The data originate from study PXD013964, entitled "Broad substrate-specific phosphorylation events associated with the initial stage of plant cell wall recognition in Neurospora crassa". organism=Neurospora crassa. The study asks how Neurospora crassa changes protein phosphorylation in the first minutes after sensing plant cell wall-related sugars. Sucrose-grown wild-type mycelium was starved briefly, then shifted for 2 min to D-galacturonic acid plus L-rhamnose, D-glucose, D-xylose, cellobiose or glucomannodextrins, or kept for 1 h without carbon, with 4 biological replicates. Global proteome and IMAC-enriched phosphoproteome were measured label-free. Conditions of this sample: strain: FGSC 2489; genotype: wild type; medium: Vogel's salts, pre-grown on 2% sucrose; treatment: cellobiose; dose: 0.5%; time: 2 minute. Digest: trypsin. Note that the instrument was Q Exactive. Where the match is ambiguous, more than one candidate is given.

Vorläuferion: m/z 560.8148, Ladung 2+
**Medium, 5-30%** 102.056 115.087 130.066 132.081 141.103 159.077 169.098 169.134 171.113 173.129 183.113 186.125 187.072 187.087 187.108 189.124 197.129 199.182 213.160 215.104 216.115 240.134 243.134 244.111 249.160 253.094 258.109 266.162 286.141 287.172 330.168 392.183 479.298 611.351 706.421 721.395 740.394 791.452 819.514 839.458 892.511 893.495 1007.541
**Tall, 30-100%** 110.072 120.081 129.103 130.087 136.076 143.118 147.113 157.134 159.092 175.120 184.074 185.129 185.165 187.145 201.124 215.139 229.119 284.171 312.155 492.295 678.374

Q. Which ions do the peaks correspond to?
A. {"Imm-F": 120.081, "y_5": 678.374, "b_2": 229.119, "y_1": 175.120, "Imm-W": 159.092, "a_2": 201.124, "y_4": 492.295, "b_3-H2O": 312.155, "y_7": 892.511, "b_3": 330.168, "y_8": 1007.541, "y_6": 791.452}

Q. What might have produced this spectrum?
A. LDTLWGFLR, high, 90%

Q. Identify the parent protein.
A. ATP-dependent RNA helicase dbp-4 (dbp-4, Q7RZ35), residues 289 to 297.